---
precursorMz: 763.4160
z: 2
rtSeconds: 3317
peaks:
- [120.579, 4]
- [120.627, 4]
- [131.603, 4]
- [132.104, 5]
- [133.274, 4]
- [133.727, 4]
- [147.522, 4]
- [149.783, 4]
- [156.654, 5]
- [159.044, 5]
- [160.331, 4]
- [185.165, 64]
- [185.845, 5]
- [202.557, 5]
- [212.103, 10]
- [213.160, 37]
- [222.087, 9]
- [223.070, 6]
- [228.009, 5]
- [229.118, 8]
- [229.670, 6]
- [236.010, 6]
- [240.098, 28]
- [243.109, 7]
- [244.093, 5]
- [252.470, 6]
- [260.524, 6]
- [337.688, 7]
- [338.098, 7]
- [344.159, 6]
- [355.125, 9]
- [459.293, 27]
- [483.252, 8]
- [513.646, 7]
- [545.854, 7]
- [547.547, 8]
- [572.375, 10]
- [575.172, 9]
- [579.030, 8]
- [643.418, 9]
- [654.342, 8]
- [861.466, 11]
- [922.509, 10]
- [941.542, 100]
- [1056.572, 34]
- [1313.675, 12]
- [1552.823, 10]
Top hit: LVEQDPNSALAQLK
Confidence: 90%
Molecular formula: C66H112N18O23 | Calculated monoisotopic mass: 1524.8148 Da | Matched intensity: 56% | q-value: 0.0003 | From protein: Uncharacterized protein (THSYN_08175, A0A2K8U5Q7) | Protein positions: 399-412 | Stretches of unproven order: L1-V2, E3-Q4, P6-S8, A11-K14
Fragment assignments: y9 (941.542) | a2 (185.165) | b2 (213.160) | y10 (1056.572) | y4 (459.293) | y12 (1313.675) | y5 (572.375) | int(PN) (212.103) | y6 (643.418) | int(VE) (229.118) | int(QD) (244.093)

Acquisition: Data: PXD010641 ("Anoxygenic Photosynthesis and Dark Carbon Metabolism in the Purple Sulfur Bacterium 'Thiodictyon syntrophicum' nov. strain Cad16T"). Sample organism: Candidatus Thiodictyon syntrophicum str. Cad16. Sample conditions: strain: Cad16T; genome: GCA_002813775.1; material: cells from in situ dialysis bag culture; medium: autotrophic Pfennig's medium II; setting: Lake Cadagno chemocline, in situ. The enzyme used for digestion was trypsin. Peptides were fragmented with HCD and the spectra were recorded on Q Exactive.